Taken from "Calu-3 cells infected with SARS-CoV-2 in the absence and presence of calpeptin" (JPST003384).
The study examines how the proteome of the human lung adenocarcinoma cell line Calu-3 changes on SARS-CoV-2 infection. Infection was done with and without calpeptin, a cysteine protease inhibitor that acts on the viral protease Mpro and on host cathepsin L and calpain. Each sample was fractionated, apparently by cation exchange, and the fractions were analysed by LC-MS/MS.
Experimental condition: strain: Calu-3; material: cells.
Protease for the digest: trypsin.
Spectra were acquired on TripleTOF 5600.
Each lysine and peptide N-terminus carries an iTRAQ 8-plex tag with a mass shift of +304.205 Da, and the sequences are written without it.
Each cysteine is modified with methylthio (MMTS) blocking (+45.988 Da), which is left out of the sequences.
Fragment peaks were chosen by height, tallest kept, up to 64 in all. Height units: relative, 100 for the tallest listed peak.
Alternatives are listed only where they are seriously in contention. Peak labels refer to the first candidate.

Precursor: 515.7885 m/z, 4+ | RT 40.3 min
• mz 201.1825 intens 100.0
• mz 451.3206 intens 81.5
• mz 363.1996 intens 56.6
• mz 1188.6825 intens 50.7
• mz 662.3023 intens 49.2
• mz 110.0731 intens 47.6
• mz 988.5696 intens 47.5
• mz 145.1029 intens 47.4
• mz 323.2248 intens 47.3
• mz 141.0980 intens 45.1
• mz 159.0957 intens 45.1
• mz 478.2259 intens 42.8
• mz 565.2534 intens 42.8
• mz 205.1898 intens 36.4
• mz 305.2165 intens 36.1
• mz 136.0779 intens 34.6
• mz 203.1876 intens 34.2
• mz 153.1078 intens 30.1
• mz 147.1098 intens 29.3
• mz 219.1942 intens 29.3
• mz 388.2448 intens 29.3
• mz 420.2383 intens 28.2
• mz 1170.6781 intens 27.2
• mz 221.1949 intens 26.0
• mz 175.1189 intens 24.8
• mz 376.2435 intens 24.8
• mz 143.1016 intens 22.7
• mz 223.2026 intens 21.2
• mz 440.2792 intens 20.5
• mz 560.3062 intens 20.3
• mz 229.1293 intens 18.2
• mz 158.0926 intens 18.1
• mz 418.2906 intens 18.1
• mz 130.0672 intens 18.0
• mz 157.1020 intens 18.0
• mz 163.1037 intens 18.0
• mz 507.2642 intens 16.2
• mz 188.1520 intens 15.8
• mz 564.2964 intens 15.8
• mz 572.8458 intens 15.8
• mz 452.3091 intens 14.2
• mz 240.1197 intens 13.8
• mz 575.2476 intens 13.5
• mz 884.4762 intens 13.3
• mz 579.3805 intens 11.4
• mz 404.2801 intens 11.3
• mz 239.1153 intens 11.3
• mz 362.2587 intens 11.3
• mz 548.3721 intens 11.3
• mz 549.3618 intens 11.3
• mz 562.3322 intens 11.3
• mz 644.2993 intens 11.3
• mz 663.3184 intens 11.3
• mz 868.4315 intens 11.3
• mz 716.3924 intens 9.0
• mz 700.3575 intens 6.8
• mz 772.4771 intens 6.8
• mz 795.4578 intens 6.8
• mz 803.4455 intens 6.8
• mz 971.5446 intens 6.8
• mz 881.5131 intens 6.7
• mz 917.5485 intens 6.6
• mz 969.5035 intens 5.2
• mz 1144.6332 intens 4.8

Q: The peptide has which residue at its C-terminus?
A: Arginine, R.

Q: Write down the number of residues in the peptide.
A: 16 residues long.

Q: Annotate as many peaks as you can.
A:
y(1) +R	175.12
y(3) +ST	363.20
y(4) +D	478.23
y(5) +S	565.25
y(6) +P	662.30
b(1) +I	418.29
b(6)	988.57
b(8) +VT	1188.68
y(1)-17	158.09
y(6)-18	644.30
b(6)-17	971.54
b(8)-18	1170.68
b(14)-17^2	884.48

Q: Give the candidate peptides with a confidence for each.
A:
1. IGRIEDVTPIPSDSTR: 99%

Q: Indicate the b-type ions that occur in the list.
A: b1, b6 and b8.